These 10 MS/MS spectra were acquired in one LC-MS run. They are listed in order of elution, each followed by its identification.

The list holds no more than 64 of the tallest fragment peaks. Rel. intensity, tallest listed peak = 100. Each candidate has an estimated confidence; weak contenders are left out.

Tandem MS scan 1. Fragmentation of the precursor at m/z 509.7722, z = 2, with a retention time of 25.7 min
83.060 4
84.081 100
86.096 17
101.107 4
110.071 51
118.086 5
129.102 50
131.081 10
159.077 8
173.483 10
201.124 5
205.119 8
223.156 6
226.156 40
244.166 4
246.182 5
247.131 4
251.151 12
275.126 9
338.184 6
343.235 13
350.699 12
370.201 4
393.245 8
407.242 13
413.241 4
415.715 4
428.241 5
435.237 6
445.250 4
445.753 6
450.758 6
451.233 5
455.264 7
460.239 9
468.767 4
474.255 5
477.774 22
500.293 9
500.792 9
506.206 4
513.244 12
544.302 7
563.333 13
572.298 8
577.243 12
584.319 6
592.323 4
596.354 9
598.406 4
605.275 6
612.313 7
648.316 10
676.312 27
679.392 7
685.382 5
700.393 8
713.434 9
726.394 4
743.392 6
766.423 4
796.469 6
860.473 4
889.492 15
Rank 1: ASM(+15.99)DRVPKV (confident)
Modified residues: oxidation on M3 | Precursor error: +2.1 ppm | Cleavages seen: 8 of 8 | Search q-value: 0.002 | Precursor neutral mass: 1017.530 Da | Order not fixed by the main ion series: none
Assigned peaks:
84.08 → Imm-K-NH3
676.31 → b6
477.77 → prec-CH4SO^2
343.24 → y3
577.24 → b5
513.24 → b5-CH4SO
648.32 → a6
131.08 → a2
713.43 → y6
159.08 → b2
612.31 → b6-CH4SO
796.47 → y7-CH4SO
118.09 → y1
451.23 → b8^2
246.18 → y2
474.26 → y8^2
598.41 → y5
101.11 → Imm-K
860.47 → y7

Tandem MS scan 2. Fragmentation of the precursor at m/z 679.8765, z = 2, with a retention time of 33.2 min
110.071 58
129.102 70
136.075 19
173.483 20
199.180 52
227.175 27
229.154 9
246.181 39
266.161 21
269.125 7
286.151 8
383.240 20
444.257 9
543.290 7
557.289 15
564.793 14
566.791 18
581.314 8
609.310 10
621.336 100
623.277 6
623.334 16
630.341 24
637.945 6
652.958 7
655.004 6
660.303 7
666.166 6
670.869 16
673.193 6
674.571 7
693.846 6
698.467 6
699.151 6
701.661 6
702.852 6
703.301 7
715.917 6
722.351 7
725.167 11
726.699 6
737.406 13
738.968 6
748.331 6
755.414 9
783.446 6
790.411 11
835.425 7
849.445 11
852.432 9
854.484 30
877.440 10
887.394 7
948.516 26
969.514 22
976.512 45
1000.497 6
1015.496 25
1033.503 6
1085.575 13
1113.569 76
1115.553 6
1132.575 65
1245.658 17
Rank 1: ILYDERSVHKV (confident)
Modified residues: none | Precursor error: +2.2 ppm | Cleavages seen: 9 of 10 | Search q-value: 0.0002 | Precursor neutral mass: 1357.738 Da | Order not fixed by the main ion series: E5-R6
Assigned peaks:
621.34 → b10^2
1113.57 → b9
1132.58 → y9
110.07 → Imm-H
199.18 → a2
976.51 → b8
246.18 → y2
854.48 → y7
227.18 → b2
948.52 → a8
969.51 → y8
266.16 → int HK
383.24 → y3
136.08 → Imm-Y
566.79 → y9^2
1245.66 → y10
623.33 → y10^2
670.87 → prec-H2O^2
557.29 → b9^2
1085.58 → a9
790.41 → b6
849.45 → a7
877.44 → b7
229.15 → y2-NH3
286.15 → int ER
1115.55 → y9-NH3

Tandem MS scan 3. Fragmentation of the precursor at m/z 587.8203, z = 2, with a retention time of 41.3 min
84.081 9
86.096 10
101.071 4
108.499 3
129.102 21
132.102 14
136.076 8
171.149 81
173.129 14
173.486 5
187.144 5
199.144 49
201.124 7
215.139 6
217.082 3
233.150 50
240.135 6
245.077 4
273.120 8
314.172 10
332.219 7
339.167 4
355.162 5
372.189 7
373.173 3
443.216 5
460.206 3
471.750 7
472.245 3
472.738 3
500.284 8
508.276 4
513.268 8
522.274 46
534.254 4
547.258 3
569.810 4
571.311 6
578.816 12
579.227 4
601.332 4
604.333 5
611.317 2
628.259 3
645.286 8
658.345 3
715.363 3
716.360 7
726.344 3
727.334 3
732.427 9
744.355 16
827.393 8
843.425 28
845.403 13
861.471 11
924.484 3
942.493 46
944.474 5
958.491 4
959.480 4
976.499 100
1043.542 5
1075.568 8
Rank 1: VVDEKSGQVTL (confident)
Modified residues: none | Precursor error: +1.6 ppm | Cleavages seen: 10 of 10 | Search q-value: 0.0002 | Precursor neutral mass: 1173.626 Da | Order not fixed by the main ion series: none
Assigned peaks:
976.50 → y9
171.15 → a2
233.15 → y2
199.14 → b2
522.27 → b10^2
942.49 → b9
843.43 → b8
132.10 → y1
173.13 → int VT-CO
578.82 → prec-H2O^2
861.47 → y8
86.10 → Imm-L/I
314.17 → b3
84.08 → Imm-K-NH3
732.43 → y7
273.12 → int SGQ
1075.57 → y10
513.27 → b10-H2O^2
372.19 → int SGQV
332.22 → y3
201.12 → int VT
471.75 → b9^2
571.31 → b5
215.14 → y2-H2O
443.22 → b4
604.33 → y6
355.16 → int DEK-H2O
1043.54 → b10
958.49 → y9-H2O
245.08 → int DE
101.07 → Imm-Q
959.48 → y9-NH3
715.36 → b7
373.17 → int DEK
460.21 → int DEKS
924.48 → b9-H2O
472.25 → int VDEK
658.35 → b6
217.08 → int DE-CO

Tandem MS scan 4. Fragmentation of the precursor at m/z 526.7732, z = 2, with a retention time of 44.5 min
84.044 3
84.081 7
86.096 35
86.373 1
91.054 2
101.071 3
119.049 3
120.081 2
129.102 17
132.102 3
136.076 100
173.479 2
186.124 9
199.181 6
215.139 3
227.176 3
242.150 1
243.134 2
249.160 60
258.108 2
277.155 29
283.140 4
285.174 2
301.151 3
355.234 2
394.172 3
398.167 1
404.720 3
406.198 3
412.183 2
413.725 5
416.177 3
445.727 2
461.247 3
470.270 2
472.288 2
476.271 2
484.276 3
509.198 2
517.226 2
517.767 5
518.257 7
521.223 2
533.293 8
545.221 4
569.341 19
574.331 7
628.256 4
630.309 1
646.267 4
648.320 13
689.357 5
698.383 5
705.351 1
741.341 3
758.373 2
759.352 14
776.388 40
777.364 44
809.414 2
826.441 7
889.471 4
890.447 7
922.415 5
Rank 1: YLSDITRNA (confident)
Modified residues: none | Precursor error: +1.9 ppm | Cleavages seen: 5 of 8 | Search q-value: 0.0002 | Precursor neutral mass: 1051.532 Da | Order not fixed by the main ion series: T6-A9
Assigned peaks:
136.08 → Imm-Y
249.16 → a2
776.39 → y7
86.10 → Imm-L/I
277.16 → b2
574.33 → y5
518.26 → prec-NH3^2
689.36 → y6
517.77 → prec-H2O^2
889.47 → y8
461.25 → y4
215.14 → int IT
758.37 → y7-H2O
Looks chimeric with: LLQEPPRTV [z=2] - b2 227.18, b3 355.23, y4 472.29, b4 484.28, y5 569.34, y6 698.38, y7 826.44

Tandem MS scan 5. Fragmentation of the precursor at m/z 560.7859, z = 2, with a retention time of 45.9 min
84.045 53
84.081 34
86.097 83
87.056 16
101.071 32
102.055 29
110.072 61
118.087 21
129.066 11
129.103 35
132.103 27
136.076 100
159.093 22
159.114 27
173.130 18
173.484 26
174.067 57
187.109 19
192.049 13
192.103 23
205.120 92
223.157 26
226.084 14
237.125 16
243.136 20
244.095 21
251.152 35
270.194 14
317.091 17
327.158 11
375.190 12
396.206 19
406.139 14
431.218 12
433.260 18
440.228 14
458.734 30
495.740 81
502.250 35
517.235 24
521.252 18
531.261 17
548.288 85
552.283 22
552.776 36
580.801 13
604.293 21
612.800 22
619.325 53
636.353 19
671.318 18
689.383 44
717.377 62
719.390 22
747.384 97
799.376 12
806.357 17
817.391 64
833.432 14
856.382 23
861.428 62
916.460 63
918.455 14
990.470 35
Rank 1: HLYSSTQVSV (probable)
Modified residues: none | Precursor error: +1.1 ppm | Cleavages seen: 4 of 9 | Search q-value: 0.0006 | Precursor neutral mass: 1119.557 Da | Order not fixed by the main ion series: H1-L2, Y3-Q7
Assigned peaks:
136.08 → Imm-Y
205.12 → y2
86.10 → Imm-L/I
817.39 → b7
916.46 → b8
110.07 → Imm-H
84.05 → Imm-Q-NH3
251.15 → b2
502.25 → b9^2
101.07 → Imm-Q
458.73 → b8^2
223.16 → a2
118.09 → y1
396.21 → b3-H2O
187.11 → y2-H2O
671.32 → b6-H2O
799.38 → b7-H2O
Looks chimeric with: RIYDAQNEL [z=2] - y1 132.10, b2 270.19, y3 375.19, b3 433.26, b4 548.29, b5 619.33, b6 747.38, b7 861.43, b8 990.47

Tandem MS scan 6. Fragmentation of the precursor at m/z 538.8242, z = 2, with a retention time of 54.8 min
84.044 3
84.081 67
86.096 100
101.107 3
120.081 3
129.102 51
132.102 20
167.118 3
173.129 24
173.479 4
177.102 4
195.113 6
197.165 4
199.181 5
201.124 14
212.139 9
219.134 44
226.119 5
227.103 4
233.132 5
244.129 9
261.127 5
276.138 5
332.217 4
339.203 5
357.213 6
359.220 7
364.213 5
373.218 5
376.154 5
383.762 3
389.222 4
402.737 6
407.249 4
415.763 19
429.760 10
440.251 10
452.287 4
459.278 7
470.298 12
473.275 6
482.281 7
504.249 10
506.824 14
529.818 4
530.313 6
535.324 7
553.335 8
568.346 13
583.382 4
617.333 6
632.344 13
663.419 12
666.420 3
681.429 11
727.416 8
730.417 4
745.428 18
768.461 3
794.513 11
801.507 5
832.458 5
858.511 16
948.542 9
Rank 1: KM(+15.99)LDKIISI (confident)
Modified residues: oxidation on M2 | Precursor error: +2.5 ppm | Cleavages seen: 8 of 8 | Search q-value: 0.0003 | Precursor neutral mass: 1075.634 Da | Order not fixed by the main ion series: none
Assigned peaks:
86.10 → Imm-L/I
84.08 → Imm-K-NH3
219.13 → y2
132.10 → y1
745.43 → b6
858.51 → b7
506.82 → prec-CH4SO^2
201.12 → y2-H2O
568.35 → b5-CH4SO
632.34 → b5
470.30 → int LDKI
794.51 → b7-CH4SO
681.43 → b6-CH4SO
429.76 → b7^2
504.25 → b4
440.25 → b4-CH4SO
948.54 → y8
244.13 → int DK
212.14 → b2-CH4SO
727.42 → b6-H2O
357.21 → int LDK
473.28 → b8^2
530.31 → prec-NH3^2
364.21 → b6-H2O^2
376.15 → int M(+15.99)LD
261.13 → int M(+15.99)L
276.14 → b2
373.22 → b6^2
233.13 → int M(+15.99)L-CO
801.51 → y7
529.82 → prec-H2O^2
332.22 → y3
389.22 → b3
101.11 → a1

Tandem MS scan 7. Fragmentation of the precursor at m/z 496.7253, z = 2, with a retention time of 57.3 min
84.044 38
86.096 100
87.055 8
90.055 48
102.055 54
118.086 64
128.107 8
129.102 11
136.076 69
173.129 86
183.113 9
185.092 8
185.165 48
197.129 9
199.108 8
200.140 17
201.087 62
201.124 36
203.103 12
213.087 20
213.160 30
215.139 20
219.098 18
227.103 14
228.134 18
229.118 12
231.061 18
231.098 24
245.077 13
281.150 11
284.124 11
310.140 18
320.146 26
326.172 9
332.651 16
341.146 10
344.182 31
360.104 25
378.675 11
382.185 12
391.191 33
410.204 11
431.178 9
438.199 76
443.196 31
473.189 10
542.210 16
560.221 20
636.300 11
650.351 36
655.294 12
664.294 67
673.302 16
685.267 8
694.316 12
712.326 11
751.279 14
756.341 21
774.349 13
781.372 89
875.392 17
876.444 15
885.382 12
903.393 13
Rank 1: SIDDEITEA (confident)
Modified residues: none | Precursor error: +1.5 ppm | Cleavages seen: 6 of 8 | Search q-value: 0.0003 | Precursor neutral mass: 991.436 Da | Order not fixed by the main ion series: S1-I2
Assigned peaks:
86.10 → Imm-L/I
173.13 → a2
201.09 → y2-H2O
102.06 → Imm-E
90.06 → y1
84.04 → Imm-E-H2O
201.12 → b2
344.18 → int EIT
320.15 → y3
360.10 → int DDE
756.34 → b7-H2O
560.22 → b5
219.10 → y2
673.30 → b6
542.21 → b5-H2O
774.35 → b7
903.39 → b8
655.29 → b6-H2O
885.38 → b8-H2O
473.19 → int IDDE
183.11 → b2-H2O
326.17 → int EIT-H2O
431.18 → b4

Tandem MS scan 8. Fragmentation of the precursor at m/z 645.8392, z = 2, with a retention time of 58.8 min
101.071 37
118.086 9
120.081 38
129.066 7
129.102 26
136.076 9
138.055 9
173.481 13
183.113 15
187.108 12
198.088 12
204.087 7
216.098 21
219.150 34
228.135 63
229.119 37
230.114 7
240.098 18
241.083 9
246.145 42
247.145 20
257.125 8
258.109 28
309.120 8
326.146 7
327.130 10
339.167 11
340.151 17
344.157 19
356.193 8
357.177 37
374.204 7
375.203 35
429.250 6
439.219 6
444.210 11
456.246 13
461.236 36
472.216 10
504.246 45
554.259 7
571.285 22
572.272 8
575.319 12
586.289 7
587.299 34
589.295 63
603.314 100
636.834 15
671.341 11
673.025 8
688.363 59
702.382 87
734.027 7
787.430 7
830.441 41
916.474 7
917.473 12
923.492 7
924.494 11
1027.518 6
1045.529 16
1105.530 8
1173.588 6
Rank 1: FVQEVVQSQQV (confident)
Modified residues: none | Precursor error: +1.8 ppm | Cleavages seen: 9 of 10 | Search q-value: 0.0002 | Precursor neutral mass: 1289.664 Da | Order not fixed by the main ion series: F1-V2
Assigned peaks:
603.31 → b5
702.38 → b6
228.14 → y2-H2O
589.30 → y5
688.36 → y6
504.25 → b4
246.15 → y2
830.44 → b7
120.08 → Imm-F
229.12 → y2-NH3
101.07 → Imm-Q
357.18 → y3-NH3
461.24 → y4
375.20 → b3
219.15 → a2
258.11 → int QE
571.29 → y5-H2O
216.10 → int QS
247.15 → b2
344.16 → int QSQ
240.10 → int QE-H2O
1045.53 → b9
636.83 → prec-H2O^2
456.25 → int VQEV
575.32 → a5
198.09 → int QS-H2O
917.47 → b8
444.21 → y4-NH3
671.34 → y6-NH3
472.22 → int QSQQ
118.09 → y1
356.19 → y3-H2O
257.13 → int QQ
572.27 → y5-NH3
374.20 → y3
586.29 → b5-NH3
916.47 → y8
787.43 → y7
326.15 → int QSQ-H2O
230.11 → int QE-CO
1027.52 → b9-H2O
1173.59 → b10

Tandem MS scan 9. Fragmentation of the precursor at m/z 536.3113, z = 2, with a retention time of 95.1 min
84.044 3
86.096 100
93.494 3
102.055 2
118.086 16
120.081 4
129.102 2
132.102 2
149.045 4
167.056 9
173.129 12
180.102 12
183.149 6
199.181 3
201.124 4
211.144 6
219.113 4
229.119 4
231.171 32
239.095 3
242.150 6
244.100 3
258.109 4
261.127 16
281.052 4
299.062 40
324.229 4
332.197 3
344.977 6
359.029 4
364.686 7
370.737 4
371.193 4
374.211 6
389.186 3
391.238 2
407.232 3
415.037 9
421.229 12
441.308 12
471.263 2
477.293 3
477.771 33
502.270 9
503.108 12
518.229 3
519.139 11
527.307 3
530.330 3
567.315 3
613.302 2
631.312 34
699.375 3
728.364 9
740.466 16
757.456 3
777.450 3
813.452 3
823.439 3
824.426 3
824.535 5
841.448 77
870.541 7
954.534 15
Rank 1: LM(+15.99)LQEPLLV (confident)
Modified residues: oxidation on M2 | Precursor error: +3.2 ppm | Cleavages seen: 7 of 8 | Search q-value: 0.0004 | Precursor neutral mass: 1070.608 Da | Order not fixed by the main ion series: L1-M2
Assigned peaks:
86.10 → Imm-L/I
841.45 → b7
631.31 → b5
231.17 → y2
118.09 → y1
261.13 → b2
954.53 → b8
441.31 → y4
502.27 → b4
728.36 → b6
374.21 → b3
183.15 → int PL-CO
211.14 → int PL
242.15 → int LQ
371.19 → int LQE
258.11 → int QE
324.23 → int PLL
777.45 → b7-CH4SO
389.19 → int M(+15.99)LQ
527.31 → prec-H2O^2
823.44 → b7-H2O
813.45 → a7
518.23 → int M(+15.99)LQE
824.43 → b7-NH3
567.32 → b5-CH4SO
84.04 → Imm-E-H2O
613.30 → b5-H2O
102.06 → Imm-E

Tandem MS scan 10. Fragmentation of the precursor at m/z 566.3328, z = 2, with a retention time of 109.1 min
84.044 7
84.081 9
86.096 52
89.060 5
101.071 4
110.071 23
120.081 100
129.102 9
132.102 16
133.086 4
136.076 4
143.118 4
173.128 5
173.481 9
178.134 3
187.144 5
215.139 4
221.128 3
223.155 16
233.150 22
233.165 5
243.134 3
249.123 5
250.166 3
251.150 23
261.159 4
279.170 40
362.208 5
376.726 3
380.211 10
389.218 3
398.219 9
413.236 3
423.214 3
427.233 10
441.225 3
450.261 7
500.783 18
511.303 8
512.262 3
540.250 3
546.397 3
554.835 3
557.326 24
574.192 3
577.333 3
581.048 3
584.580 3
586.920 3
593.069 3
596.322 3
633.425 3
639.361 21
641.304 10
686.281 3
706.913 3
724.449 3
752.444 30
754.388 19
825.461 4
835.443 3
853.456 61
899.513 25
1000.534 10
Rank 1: HLFIQIFTL (confident)
Modified residues: none | Precursor error: +2.0 ppm | Cleavages seen: 7 of 8 | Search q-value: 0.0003 | Precursor neutral mass: 1130.651 Da | Order not fixed by the main ion series: H1-L2
Assigned peaks:
120.08 → Imm-F
86.10 → Imm-L/I
752.44 → b6
899.51 → b7
557.33 → prec-H2O^2
251.15 → b2
110.07 → Imm-H
233.15 → y2
639.36 → b5
500.78 → b8^2
132.10 → y1
223.16 → a2
398.22 → b3
511.30 → b4
84.04 → Imm-Q-NH3
450.26 → b7^2
249.12 → int FT
362.21 → y3-H2O
233.17 → int LF-CO
215.14 → y2-H2O
101.07 → Imm-Q
261.16 → int LF
376.73 → b6^2
724.45 → a6
221.13 → int FT-CO
389.22 → int FIQ

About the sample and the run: The sample was obtained from Homo sapiens. The sample: run type: fraction series; strain: SK-N-MC expressing HLA-A*02:01; material: cells; health: Ewing sarcoma; treatment: interferon gamma; dose: 100 IU/mL; time: 24 h; extract: HLA class I peptides (bb7.2 immunoprecipitation); fraction: 4. The workflow contained no protease digestion step. Instrument: Orbitrap Fusion; fragmentation: HCD.